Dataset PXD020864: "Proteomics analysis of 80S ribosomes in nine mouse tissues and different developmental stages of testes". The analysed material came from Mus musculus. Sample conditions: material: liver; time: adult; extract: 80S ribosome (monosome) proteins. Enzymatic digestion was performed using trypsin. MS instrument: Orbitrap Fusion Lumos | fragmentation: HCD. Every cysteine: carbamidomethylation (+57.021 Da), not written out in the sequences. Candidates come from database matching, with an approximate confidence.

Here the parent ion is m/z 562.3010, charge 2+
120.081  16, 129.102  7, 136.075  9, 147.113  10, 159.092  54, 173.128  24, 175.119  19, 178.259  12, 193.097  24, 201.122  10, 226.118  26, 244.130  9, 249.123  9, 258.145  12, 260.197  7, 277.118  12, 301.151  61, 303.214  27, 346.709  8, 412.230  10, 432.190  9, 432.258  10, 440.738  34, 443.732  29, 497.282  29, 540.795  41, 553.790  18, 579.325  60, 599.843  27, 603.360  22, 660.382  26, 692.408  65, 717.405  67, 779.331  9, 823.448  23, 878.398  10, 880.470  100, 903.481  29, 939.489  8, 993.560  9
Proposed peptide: (carb)-SLGMIFEKR
Assignment confidence: 90%
Other contenders: none
Calculated monoisotopic mass: 1122.5856 Da
From protein: Ornithine transcarbamylase, mitochondrial (Otc, P11725)
Protein positions: 81-89
Taxon: Mus musculus
Precursor neutral mass: 1122.587 Da
Peak labels: 120.081 = F immonium, 175.119 = y(1), 226.118 = b(2)-H2O, 244.130 = b(2), 249.123 = internal FE-CO, 258.145 = internal EK, 277.118 = internal FE, 301.151 = b(3), 303.214 = y(2), 346.709 = y(5)²⁺, 412.230 = y(6)²⁺, 432.190 = b(4), 432.258 = y(3), 440.738 = y(7)²⁺, 497.282 = y(8)²⁺, 553.790 = precursor-NH3²⁺, 579.325 = y(4), 692.408 = y(5), 823.448 = y(6), 880.470 = y(7), 993.560 = y(8)